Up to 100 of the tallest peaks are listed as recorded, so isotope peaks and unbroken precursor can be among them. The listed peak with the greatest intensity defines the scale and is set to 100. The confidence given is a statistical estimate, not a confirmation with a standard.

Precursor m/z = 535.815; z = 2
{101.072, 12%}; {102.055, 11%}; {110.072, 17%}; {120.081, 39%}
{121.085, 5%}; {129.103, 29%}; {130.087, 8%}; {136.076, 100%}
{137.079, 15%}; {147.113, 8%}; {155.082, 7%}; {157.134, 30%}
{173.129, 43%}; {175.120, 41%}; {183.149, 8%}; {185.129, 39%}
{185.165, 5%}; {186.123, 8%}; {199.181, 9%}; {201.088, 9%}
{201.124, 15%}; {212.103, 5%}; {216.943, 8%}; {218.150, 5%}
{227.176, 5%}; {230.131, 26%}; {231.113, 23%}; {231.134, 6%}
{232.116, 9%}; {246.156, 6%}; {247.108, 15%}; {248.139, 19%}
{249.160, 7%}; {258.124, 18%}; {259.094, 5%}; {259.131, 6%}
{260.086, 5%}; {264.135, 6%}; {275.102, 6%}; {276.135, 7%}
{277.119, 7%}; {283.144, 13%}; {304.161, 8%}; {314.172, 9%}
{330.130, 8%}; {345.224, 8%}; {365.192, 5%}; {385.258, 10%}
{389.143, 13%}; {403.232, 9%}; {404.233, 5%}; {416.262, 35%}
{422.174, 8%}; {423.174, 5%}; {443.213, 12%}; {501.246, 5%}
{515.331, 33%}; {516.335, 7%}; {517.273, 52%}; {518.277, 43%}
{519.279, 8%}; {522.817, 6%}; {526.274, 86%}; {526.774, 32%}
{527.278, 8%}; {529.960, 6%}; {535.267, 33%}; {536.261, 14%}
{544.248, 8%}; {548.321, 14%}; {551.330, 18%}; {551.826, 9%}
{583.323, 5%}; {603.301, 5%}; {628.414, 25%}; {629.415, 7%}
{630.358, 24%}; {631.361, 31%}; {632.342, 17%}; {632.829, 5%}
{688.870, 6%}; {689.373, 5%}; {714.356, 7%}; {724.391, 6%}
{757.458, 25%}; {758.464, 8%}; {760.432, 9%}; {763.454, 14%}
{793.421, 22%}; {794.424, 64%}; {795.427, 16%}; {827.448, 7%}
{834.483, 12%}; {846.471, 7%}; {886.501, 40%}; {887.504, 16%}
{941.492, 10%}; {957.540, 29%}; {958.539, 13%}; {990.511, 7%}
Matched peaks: 175.120 [y1], 246.156 [y2], 345.224 [y3], 416.262 [y4], 515.331 [y5], 628.414 [y6], 757.458 [y7], 886.501 [y8], 957.540 [y9], 185.129 [b2], 314.172 [b3], 443.213 [b4], 157.134 [a2], 330.130 [int AEE], 102.055 [immonium E], 516.335 [y5 isotope], 629.415 [y6 isotope], 758.464 [y7 isotope], 887.504 [y8 isotope], 958.539 [y9 isotope]
Top candidate: IAEELVAVAR
Assignment confidence: firm, 99%
PTMs: none | Molecular formula: C47H83N13O15 | Theoretical neutral mass: 1069.6132 Da | Cleavages seen: 9 of 9 | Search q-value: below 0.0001 | Taxon: Mus musculus | Residues the ladder does not order: none
Likely interfering peptide: QFYINVER (2+), giving 276.135 [b2], 304.161 [y2], 403.232 [y3], 517.273 [y4], 630.358 [y5], 793.421 [y6]

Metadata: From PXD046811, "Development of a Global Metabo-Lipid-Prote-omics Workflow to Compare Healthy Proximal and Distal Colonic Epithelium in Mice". This sample is of Mus musculus origin. Proteins were subjected to digestion with trypsin. Run on Q Exactive HF-X, fragmented with HCD.